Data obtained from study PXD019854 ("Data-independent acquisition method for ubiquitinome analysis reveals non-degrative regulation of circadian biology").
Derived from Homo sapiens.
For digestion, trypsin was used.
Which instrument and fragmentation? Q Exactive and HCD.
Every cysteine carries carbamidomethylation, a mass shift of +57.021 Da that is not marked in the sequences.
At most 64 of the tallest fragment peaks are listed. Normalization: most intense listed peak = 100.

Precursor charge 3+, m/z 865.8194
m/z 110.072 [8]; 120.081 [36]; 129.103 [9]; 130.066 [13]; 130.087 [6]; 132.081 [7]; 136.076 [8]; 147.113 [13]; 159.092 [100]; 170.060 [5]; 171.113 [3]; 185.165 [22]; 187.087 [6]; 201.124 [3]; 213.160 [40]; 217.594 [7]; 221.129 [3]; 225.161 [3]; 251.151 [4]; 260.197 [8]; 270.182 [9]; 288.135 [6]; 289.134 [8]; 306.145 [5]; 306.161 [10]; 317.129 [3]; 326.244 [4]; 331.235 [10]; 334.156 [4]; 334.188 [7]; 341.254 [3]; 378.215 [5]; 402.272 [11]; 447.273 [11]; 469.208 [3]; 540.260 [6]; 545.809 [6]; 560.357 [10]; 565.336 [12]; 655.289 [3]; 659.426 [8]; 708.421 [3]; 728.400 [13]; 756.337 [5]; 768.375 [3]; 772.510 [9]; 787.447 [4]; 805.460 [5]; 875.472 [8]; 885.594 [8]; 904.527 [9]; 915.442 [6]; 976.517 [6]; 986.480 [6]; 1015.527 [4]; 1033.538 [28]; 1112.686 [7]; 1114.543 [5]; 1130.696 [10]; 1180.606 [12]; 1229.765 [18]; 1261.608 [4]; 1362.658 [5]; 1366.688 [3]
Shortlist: {"VLIPVHLITSGVWFGTFYYAALK": "secure"}
Error: +2.4 ppm | Share of listed intensity explained: 77% | Bonds covered: 17 of 22 | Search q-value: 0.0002 | Stretches of unproven order: V1-L2, P4-H6, T9-G11
Peaks accounted for: 159.09: Imm-W, 213.16: b2, 120.08: Imm-F, 1033.54: y9, 185.17: a2, 1229.77: b12, 728.40: y6, 147.11: y1, 565.34: y5, 1180.61: y10, 447.27: int. IPVH, 402.27: y4, 1130.70: b11, 306.16: int. WF-CO, 560.36: int. PVHLI, 331.24: y3, 772.51: b7, 129.10: y1-H2O, 875.47: y7, 885.59: b8, 110.07: Imm-H, 136.08: Imm-Y, 260.20: y2, 659.43: b6, 1112.69: b11-H2O, 334.19: int. PVH, 976.52: y8, 130.09: y1-NH3, 288.14: int. FGT-H2O, 306.15: int. FGT, 326.24: b3, 334.16: int. WF, 251.15: int. HL, 1015.53: y9-H2O, 1366.69: y11, 469.21: int. GTFY, 708.42: b13 2+
Further peaks fit a co-eluting peptide: LGVVTFQAFIDFMSR, 2+, precursor 865.95. Ions: 171.11: b2, 270.18: b3, 540.26: y4, 655.29: y5, 768.38: y6, 915.44: y7, 986.48: y8, 1114.54: y9, 1261.61: y10, 1362.66: y11